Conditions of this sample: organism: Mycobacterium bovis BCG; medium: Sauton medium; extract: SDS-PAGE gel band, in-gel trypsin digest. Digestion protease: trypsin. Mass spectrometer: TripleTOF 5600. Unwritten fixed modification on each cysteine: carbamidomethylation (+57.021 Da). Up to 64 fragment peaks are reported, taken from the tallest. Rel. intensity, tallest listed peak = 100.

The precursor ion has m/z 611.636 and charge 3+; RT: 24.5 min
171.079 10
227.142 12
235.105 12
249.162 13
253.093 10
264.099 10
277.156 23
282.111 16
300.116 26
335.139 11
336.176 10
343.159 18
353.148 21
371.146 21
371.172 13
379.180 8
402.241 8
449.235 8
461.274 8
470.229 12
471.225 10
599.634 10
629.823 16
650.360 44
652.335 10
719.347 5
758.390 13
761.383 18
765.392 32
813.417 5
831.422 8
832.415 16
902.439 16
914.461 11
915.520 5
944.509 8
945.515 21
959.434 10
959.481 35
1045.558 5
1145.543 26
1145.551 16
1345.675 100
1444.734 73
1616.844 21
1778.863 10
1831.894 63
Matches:
- ESTAVSLWGHDFTVGAR [0.99]
Chemical formula: C81H121N23O26
Monoisotopic mass: 1831.8853 Da
Matched intensity: 49%
Cleavages seen: 11 of 16
Neutral mass: 1831.886 Da
Residues whose order the peaks leave open: E1-S2, F12-T13, V14-R17
Ion assignments: y12 at 1345.68, y13 at 1444.73, y6 at 650.36, y9 at 959.48, y7 at 765.39, b3-H2O at 300.12, y15 at 1616.84, y11^2 at 629.82, y10 at 1145.55, y8 at 902.44, y14^2 at 758.39, b5-H2O at 470.23, y9-H2O^2 at 471.23, HD internal at 253.09, y4 at 402.24